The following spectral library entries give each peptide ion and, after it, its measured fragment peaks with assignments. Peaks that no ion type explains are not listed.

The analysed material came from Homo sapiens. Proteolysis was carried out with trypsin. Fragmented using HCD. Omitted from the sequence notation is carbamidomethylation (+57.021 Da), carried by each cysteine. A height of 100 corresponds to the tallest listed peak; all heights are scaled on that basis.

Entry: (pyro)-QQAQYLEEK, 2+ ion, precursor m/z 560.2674
86.097 [100.0] <immonium L/I>
240.096 [78.9] <b2>
129.102 [59.3] <y1-H2O>
84.045 [40.5] <a1>
311.133 [35.3] <b3>
387.186 [29.5] <y3-H2O>
147.112 [29.4] <y1>
276.154 [29.2] <y2>
258.143 [28.0] <y2-H2O>
200.102 [26.3] <int. QA>
84.081 [25.2] <immonium K-NH3>
681.340 [24.9] <y5>
212.102 [24.2] <a2>
101.071 [24.0] <immonium Q>
136.075 [20.6] <immonium Y>
130.086 [20.6] <y1-NH3>
518.281 [19.2] <y4>
328.160 [13.9] <int. QAQ>
405.195 [13.4] <y3>
102.055 [13.3] <immonium E>
792.376 [11.3] <y6-NH3>
243.133 [9.0] <int. LE>
439.193 [8.9] <b4>
294.107 [6.3] <b3-NH3>
372.173 [5.5] <int. LEE>
259.092 [5.3] <int. EE>
223.070 [5.1] <b2-NH3>
880.443 [4.9] <y7>
215.138 [3.1] <int. LE-CO>
222.087 [3.0] <b2-H2O>
363.165 [2.7] <int. AQY>
283.139 [2.6] <a3>
Estimated probability: 99%

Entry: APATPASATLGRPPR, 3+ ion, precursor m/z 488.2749
561.821 [100.0] <y11++>
141.102 [66.6] <a2>
169.097 [61.5] <b2>
175.119 [35.7] <y1>
647.864 [32.9] <y13++>
369.223 [22.0] <y3>
272.171 [13.2] <y2>
612.347 [12.4] <y12++>
173.092 [11.5] <int. AT>
270.144 [11.2] <int. PAT>
477.778 [9.8] <y9++>
565.321 [8.9] <y5-NH3>
252.135 [6.9] <int. PAT-H2O>
155.081 [6.7] <int. AT-H2O>
240.134 [6.5] <b3>
158.092 [5.9] <y1-NH3>
Estimated probability: 99%